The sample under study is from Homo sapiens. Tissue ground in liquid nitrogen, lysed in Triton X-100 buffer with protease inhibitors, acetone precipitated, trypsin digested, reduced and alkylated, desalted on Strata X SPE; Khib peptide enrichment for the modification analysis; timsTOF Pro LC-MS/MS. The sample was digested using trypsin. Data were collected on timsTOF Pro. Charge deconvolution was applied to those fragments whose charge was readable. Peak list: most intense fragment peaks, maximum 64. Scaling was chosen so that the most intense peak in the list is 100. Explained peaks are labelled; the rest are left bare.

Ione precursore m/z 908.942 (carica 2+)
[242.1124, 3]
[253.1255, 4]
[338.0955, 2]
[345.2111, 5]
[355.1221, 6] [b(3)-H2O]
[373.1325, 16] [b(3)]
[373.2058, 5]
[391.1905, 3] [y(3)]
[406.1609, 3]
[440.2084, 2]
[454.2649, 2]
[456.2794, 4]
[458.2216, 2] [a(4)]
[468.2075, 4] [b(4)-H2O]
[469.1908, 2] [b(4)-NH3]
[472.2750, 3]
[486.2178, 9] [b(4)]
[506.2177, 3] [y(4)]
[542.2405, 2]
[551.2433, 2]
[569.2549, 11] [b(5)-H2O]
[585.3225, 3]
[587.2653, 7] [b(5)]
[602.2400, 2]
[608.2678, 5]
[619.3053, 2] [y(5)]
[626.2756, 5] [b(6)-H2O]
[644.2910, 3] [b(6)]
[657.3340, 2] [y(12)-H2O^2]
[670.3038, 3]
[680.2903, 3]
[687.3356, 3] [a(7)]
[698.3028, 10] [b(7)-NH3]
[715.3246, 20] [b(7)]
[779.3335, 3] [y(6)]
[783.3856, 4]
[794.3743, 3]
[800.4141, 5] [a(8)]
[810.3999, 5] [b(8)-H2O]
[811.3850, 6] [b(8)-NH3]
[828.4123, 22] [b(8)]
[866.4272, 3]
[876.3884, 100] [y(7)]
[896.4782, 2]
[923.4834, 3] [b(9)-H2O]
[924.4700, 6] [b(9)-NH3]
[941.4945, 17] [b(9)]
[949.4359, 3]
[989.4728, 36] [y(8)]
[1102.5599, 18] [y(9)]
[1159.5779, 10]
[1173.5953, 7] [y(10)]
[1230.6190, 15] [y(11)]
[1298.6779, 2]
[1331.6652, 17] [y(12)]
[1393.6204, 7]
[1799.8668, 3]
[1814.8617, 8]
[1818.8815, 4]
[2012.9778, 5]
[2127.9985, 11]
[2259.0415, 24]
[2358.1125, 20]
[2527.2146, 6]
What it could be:
1) ENEITGALLPC(+57.02)LDESR	almost certain
Modifications: carbamidomethylation on C11
Chemical formula: C75H125N21O29S
Intensity explained: 69%
Backbone bonds with an ion: 11 of 15
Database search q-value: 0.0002
Protein match: Deoxynucleoside triphosphate triphosphohydrolase SAMHD1 (SAMHD1, Q9Y3Z3)
Position in protein: 70-85
Protein's organism: Homo sapiens
Measured neutral mass: 1815.869 Da